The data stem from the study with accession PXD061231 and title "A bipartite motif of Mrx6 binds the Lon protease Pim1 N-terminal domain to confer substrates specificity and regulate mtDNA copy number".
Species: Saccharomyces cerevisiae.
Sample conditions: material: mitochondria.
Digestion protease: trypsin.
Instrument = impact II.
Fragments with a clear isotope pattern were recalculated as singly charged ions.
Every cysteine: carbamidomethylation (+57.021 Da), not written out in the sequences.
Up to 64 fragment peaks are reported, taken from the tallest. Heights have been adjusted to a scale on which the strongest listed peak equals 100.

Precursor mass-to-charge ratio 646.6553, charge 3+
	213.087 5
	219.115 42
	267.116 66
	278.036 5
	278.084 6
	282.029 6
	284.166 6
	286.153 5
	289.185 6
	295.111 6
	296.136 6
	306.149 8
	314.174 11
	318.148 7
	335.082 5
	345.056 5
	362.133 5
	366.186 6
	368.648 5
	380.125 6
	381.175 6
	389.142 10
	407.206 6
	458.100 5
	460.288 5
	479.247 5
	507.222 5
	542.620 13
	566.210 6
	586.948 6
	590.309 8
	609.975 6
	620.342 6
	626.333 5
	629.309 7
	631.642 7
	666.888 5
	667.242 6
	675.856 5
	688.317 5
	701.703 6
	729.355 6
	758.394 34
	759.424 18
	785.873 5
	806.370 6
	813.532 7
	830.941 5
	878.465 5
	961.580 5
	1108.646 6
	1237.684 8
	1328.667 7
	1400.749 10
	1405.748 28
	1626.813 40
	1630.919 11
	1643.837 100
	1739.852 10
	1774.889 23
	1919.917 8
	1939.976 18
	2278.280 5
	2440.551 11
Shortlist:
* YMQDYEFFGDKILIR | 99%
Calculated monoisotopic mass: 1936.9393 Da; Share of listed intensity explained: 41%; Bonds covered: 7 of 14; Observed mass: 1936.944 Da; Residues the ladder does not order: F8-R15
Interpreted peaks: y8+ at 961.580, y9+ +F at 1108.646, y10+ +E at 1237.684, y11+ +Y at 1400.749, y12++ +D at 758.394, y13+ +Q at 1643.837, y14+ +M at 1774.889, b2+ +YM at 295.111, y13-NH3+ at 1626.813, a2+ at 267.116